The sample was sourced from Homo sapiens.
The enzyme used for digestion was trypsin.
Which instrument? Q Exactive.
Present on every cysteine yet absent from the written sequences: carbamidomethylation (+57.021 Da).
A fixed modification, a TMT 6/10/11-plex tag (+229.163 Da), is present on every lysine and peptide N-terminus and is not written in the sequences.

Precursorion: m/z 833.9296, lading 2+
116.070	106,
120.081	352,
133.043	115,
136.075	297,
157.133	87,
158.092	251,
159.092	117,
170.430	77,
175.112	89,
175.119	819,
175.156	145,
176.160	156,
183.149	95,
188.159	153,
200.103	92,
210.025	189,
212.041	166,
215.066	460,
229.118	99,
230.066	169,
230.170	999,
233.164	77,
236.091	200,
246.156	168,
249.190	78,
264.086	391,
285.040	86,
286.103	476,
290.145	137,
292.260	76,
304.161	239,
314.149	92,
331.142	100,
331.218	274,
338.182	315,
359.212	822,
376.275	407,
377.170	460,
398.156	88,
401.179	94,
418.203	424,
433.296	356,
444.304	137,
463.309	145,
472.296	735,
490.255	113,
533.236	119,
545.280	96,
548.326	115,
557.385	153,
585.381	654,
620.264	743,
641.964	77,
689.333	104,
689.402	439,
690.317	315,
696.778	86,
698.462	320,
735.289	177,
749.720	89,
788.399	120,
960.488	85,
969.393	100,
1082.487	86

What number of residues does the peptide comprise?
Peptide length = 12 residues.

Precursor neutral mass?
A neutral mass of 1665.845 Da follows from (m/z − 1.00728) × 2.

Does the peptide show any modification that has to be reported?
Yes, it is modified: deamidation on N7.

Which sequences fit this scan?
ELILFSN(+0.98)SDNER (0.99)

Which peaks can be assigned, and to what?
imm F (120.08), y1-NH3 (158.09), y1 (175.12), whole tag (230.17), y2 (304.16), a1 (331.22), b1 (359.21), y3-NH3 (401.18), y3 (418.20), a2 (444.30), b2 (472.30), y4 (533.24), a3 (557.39), b3 (585.38), y5 (620.26), b4 (698.46), y6 (735.29), y8 (969.39)

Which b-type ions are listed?
b1, b2, b3 and b4.